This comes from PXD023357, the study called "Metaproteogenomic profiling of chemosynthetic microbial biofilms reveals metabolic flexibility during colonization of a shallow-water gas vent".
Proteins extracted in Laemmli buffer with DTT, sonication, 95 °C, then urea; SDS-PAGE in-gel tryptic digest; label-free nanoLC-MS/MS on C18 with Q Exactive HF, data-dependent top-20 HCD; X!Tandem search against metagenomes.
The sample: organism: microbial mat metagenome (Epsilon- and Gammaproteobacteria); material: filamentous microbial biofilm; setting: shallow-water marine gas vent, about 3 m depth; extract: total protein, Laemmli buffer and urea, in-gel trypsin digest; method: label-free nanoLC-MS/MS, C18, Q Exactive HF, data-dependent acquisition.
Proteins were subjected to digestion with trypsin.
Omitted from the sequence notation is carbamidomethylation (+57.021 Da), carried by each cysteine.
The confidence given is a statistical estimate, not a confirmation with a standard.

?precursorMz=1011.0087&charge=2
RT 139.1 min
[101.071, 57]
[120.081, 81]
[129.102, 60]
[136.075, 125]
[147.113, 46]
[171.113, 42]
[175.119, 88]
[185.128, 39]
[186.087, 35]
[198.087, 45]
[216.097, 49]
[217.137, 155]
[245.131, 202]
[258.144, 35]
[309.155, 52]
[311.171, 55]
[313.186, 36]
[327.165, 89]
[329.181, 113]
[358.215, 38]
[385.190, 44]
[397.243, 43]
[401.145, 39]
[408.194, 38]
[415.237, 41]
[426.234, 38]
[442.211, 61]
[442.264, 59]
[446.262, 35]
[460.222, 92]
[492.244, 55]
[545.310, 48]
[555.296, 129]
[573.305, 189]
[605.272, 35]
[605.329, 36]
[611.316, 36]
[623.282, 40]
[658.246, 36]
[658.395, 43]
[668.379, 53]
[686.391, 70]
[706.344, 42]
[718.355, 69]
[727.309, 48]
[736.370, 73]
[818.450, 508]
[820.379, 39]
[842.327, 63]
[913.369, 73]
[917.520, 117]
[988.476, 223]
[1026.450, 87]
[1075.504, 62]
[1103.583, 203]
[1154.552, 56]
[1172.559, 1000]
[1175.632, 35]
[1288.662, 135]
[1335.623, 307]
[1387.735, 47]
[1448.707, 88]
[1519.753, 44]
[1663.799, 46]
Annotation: 147.11 y1 +K; 446.26 y4 +DAI; 706.34 y6 +ME; 820.38 y7 +N; 988.48 y9 +PA; 1075.50 y10 +S; 1172.56 y11 +P; 1335.62 y12 +Y; 1448.71 y13 +L; 1519.75 y14 +A; 1663.80 y16 +GS; 245.13 b2 +ML; 358.22 b3 +I; 415.24 b4 +G; 573.31 b6 +SA; 686.39 b7 +L; 129.10 y1-H2O; 1154.55 y11-H2O; 555.30 b6-H2O; 668.38 b7-H2O; 217.14 a2; 545.31 a6; 658.40 a7; 171.11 int. IG; 185.13 int. AL; 186.09 int. AN; 198.09 int. GSA-H2O; 216.10 int. GSA; 258.14 int. IGS; 329.18 int. IGSA; 658.25 int. PANMED; 136.08 imm Y
Best candidate: MLIGSALYPSPANMEDAIK, high
Modifications: none
Chemical formula: C89H145N21O28S2
Calculated mass: 2020.0009 Da
Error: +0.9 ppm
Backbone bonds with an ion: 13 of 18
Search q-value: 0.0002
Order not shown by the fragments: M1-L2, P11-A12, M14-E15, D16-I18